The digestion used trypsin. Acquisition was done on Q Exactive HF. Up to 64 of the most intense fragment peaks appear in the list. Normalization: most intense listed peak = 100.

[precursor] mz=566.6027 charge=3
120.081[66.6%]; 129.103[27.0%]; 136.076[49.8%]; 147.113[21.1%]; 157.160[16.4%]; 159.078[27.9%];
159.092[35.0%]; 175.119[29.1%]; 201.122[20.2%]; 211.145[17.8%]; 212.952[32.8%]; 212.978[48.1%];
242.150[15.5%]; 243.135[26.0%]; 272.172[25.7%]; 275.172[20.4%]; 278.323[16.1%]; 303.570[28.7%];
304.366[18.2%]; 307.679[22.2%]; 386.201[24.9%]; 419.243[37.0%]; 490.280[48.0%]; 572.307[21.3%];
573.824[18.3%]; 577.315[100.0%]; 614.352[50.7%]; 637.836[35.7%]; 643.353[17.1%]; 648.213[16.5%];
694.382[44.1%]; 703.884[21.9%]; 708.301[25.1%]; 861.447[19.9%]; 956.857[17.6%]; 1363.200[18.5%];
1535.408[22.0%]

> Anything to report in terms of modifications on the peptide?
None.

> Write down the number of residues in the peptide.
15 residues in total.

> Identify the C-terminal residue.
R (arginine).

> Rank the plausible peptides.
TGEAWYEGNLSAMLR 99%

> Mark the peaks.
136.076	imm Y
159.078	b2
159.092	imm W
175.119	y1
386.201	NLSA internal
419.243	y3
490.280	y4
577.315	y5
708.301	b6
861.447	y8

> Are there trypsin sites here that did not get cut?
Zero missed sites.

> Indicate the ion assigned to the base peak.
The peak at m/z 577.315 is the ion y5, which here means the last 5 residues (SAMLR), charge 1+.

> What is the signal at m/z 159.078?
It is b2 at m/z 159.078: the first 2 residues (TG), charge 1+.

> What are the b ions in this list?
b2 and b6.